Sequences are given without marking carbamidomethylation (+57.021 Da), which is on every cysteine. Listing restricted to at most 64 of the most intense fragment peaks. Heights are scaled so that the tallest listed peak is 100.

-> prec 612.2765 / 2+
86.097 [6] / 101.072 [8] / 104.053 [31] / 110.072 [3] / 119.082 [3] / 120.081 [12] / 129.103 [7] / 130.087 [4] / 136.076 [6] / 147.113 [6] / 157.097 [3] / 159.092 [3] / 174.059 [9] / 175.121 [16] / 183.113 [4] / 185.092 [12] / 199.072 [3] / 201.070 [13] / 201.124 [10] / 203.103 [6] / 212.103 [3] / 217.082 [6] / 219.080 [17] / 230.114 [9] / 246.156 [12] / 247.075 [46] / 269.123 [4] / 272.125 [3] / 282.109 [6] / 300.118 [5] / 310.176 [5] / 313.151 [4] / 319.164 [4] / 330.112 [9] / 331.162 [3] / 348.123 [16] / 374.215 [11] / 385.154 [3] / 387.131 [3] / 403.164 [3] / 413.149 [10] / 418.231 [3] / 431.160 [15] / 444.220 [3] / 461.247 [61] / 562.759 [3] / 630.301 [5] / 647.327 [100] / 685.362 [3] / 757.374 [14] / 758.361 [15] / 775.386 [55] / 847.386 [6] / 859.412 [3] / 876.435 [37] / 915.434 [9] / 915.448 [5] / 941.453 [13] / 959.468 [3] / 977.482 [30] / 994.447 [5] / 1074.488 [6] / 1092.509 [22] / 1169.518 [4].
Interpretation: MDTTQWSQAR [0.99]
Cleavages seen: 9 of 9 | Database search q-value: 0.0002 | Organism: Sordaria macrospora | Measured neutral mass: 1222.538 Da
Ions assigned: 101.072: immonium Q, 104.053: immonium M, 159.092: immonium W, 175.121: y1, 185.092: int(TT-H2O), 199.072: int(DT-H2O), 203.103: int(TT), 212.103: int(TQ-H2O), 217.082: int(DT), 219.080: a2, 230.114: int(TQ), 246.156: y2, 247.075: b2, 313.151: int(TTQ-H2O), 330.112: b3-H2O, 331.162: int(TTQ), 348.123: b3, 374.215: y3, 431.160: b4-H2O, 444.220: y4-NH3, 461.247: y4, 630.301: y5-NH3, 647.327: y5, 757.374: y6-H2O, 758.361: y6-NH3, 775.386: y6, 859.412: y7-NH3, 876.435: y7, 959.468: y8-H2O, 977.482: y8, 1092.509: y9

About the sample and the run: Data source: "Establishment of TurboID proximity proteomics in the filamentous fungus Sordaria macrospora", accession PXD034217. Species of origin: Sordaria macrospora. Recorded for this sample: material: mycelium; medium: Sordaria Westergaard's medium with 50 nM biotin and 40 mg/L arginine; time: 4 days growth; treatment: biotin boost 10 µM, 30 min; extract: biotin affinity purification (Strep-Tactin). Cleaved with trypsin. Instrument of acquisition: Q Exactive HF. Where isotope peaks gave a fragment's charge, it was converted to its singly charged m/z.